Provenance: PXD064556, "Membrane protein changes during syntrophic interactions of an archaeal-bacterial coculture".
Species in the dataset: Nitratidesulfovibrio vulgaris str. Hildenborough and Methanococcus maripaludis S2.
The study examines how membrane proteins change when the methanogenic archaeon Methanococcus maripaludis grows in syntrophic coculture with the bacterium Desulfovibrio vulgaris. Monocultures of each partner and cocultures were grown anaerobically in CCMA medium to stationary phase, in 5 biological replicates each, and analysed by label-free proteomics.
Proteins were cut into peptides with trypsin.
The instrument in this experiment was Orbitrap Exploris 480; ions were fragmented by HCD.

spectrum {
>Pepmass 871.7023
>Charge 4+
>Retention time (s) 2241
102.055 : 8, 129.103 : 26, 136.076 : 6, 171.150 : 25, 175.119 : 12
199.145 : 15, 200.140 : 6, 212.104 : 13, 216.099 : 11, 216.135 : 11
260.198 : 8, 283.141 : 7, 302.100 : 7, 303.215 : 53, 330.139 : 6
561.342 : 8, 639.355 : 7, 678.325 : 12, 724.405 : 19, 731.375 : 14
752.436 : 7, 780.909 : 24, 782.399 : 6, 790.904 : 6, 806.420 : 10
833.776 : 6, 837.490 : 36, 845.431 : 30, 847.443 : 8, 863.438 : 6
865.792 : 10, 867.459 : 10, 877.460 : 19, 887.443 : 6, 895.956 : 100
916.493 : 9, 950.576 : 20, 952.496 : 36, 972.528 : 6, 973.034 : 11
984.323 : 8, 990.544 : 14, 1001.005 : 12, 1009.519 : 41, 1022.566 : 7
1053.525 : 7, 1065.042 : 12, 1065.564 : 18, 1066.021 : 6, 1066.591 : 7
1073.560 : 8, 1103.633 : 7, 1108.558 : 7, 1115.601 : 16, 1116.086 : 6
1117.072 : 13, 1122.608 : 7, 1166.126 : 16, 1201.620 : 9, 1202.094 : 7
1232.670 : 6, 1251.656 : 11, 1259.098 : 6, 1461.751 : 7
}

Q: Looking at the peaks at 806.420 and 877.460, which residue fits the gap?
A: The gap is 71.040, which matches alanine (A), residue mass 71.037.

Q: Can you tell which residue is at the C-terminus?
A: Arginine (R)

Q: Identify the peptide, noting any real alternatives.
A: VVSKFYIIDGESQNLTEVNDEIIAKMEDKR, very high

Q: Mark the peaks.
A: 175.119 -> y1, 303.215 -> y2, 678.325 -> y5, 806.420 -> y6, 877.460 -> y7, 990.544 -> y8, 1103.633 -> y9, 1232.670 -> y10, 1461.751 -> y12, 731.375 -> y12^2+, 780.909 -> y13^2+, 845.431 -> y14^2+, 895.956 -> y15^2+, 952.496 -> y16^2+, 1009.519 -> y17^2+, 1117.072 -> y19^2+, 199.145 -> b2, 561.342 -> b5, 724.405 -> b6, 837.490 -> b7, 950.576 -> b8, 1251.656 -> b11, 790.904 -> b14^2+, 847.443 -> b15^2+, 972.528 -> y8-H2O, 887.443 -> y15-NH3^2+, 1001.005 -> y17-NH3^2+, 1065.042 -> y18-NH3^2+, 1108.558 -> y19-NH3^2+, 1259.098 -> y22-NH3^2+, 171.150 -> a2, 200.140 -> int. AK, 216.099 -> int. SQ, 216.135 -> int. SK, 302.100 -> int. DGE, 330.139 -> int. SQN, 102.055 -> imm. E, 136.076 -> imm. Y

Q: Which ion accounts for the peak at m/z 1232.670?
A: m/z 1232.670 is y10: the last 10 residues (EIIAKMEDKR), charge 1+.

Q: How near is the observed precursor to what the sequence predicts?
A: The deviation from the calculated m/z of 871.6974 is +5.7 ppm.

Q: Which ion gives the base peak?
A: The ion at m/z 895.956 is y15^2+, corresponding to the last 15 residues (TEVNDEIIAKMEDKR), charge 2+.